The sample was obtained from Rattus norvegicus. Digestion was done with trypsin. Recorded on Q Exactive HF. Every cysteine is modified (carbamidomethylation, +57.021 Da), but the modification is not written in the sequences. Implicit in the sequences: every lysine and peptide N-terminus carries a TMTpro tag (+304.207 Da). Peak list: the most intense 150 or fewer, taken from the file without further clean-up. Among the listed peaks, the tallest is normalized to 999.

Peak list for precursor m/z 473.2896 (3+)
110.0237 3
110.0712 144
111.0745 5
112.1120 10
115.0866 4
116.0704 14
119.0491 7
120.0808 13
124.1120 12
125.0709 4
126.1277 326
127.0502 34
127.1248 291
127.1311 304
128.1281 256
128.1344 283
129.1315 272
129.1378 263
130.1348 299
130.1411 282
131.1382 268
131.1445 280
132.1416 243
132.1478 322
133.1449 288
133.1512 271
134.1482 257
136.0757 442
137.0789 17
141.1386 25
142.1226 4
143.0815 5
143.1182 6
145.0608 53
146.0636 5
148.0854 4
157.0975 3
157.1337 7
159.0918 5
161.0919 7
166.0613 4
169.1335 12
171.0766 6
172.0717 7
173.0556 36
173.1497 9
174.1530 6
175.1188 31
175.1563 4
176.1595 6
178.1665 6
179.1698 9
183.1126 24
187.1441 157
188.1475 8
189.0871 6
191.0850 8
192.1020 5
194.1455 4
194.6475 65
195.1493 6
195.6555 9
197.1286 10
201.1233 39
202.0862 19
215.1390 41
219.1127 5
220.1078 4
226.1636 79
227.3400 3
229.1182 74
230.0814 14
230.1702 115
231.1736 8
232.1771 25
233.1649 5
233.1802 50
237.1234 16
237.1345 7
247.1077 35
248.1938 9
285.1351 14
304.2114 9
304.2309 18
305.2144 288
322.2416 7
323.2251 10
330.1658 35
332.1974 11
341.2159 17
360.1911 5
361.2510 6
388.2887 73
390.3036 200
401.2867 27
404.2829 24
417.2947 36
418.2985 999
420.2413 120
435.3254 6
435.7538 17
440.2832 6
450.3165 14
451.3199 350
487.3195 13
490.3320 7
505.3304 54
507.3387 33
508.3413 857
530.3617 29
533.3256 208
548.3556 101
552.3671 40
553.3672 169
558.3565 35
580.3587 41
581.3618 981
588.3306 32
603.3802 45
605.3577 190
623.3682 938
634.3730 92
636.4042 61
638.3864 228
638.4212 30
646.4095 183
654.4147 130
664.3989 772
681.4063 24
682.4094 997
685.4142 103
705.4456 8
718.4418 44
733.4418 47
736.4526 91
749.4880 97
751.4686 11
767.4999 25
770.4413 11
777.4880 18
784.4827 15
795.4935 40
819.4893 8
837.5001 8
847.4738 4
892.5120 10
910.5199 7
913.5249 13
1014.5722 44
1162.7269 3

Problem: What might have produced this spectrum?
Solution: LYTLDGK [99%]

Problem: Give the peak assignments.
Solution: 126.13 tag reporter; 127.12 tag reporter; 127.13 tag reporter; 128.13 tag reporter; 128.13 tag reporter; 129.13 tag reporter; 129.14 tag reporter; 130.13 tag reporter; 130.14 tag reporter; 131.14 tag reporter; 131.14 tag reporter; 132.14 tag reporter; 132.15 tag reporter; 133.14 tag reporter; 133.15 tag reporter; 134.15 tag reporter; 136.08 imm Y; 137.08 imm Y isotope; 145.06 int. DG-CO; 146.06 int. DG-CO isotope; 173.06 int. DG; 187.14 int. TL-CO; 188.15 int. TL-CO isotope; 197.13 int. TL-H2O; 201.12 int. LD-CO; 215.14 int. TL; 226.16 y1++; 229.12 int. LD; 305.21 whole tag; 330.17 int. TLD; 390.30 a1; 418.30 b1; 451.32 y1; 490.33 y2-H2O; 508.34 y2; 553.37 a2; 581.36 b2; 605.36 y3-H2O; 623.37 y3; 654.41 a3; 664.40 b3-H2O; 682.41 b3; 718.44 y4-H2O; 736.45 y4; 767.50 a4; 777.49 b4-H2O; 795.49 b4; 819.49 y5-H2O; 837.50 y5; 892.51 b5-H2O; 910.52 b5

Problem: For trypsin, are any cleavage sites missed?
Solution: There are none.

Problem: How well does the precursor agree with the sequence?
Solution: The m/z calculates to 473.2897, so the error is -0.3 ppm.

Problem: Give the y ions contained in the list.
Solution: y1, y2, y3, y4 and y5.